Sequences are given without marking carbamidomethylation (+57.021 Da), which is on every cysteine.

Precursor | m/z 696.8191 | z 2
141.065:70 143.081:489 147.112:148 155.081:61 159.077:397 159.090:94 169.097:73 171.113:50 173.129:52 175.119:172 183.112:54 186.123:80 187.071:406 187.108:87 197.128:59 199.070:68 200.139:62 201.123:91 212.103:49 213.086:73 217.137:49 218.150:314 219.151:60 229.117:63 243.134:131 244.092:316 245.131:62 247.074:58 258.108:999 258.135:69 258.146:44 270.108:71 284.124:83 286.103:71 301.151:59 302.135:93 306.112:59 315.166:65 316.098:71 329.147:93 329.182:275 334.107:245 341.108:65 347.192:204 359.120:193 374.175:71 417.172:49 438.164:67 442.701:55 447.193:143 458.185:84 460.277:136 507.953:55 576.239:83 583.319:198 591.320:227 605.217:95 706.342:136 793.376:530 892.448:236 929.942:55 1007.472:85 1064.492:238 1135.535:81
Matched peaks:
143.08 → b2
147.11 → y1
159.08 → internal AD-CO
169.10 → internal VS-H2O
187.07 → internal AD
187.11 → internal VS
200.14 → y2-H2O
201.12 → y2-NH3
217.14 → internal ML-CO
218.15 → y2
243.13 → internal LE
244.09 → internal DAG
245.13 → internal ML
247.07 → internal DM
258.11 → b3
284.12 → internal DVS-H2O
301.15 → a4
302.14 → internal DVS
316.10 → internal SDM-H2O
329.15 → b4
329.18 → y3-H2O
334.11 → internal SDM
347.19 → y3
359.12 → internal DAGD
374.18 → internal MLE
447.19 → internal SDML
460.28 → y4
591.32 → y5
706.34 → y6
793.38 → y7
892.45 → y8
1007.47 → y9
1064.49 → y10
1135.54 → y11
Match: AADAGDVSDMLEAK, 99%
Molecular formula: C56H93N15O24S; Error: -0.2 ppm; Matched intensity: 76%; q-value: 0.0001; Protein's organism: Madurella mycetomatis; Neutral mass: 1391.624 Da; Order taken from the database: none

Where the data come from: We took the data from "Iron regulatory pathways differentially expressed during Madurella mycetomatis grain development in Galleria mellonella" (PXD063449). Origin (species): Madurella mycetomatis. The peptides result from digestion with trypsin. Instrument: Q Exactive (fragmentation by HCD).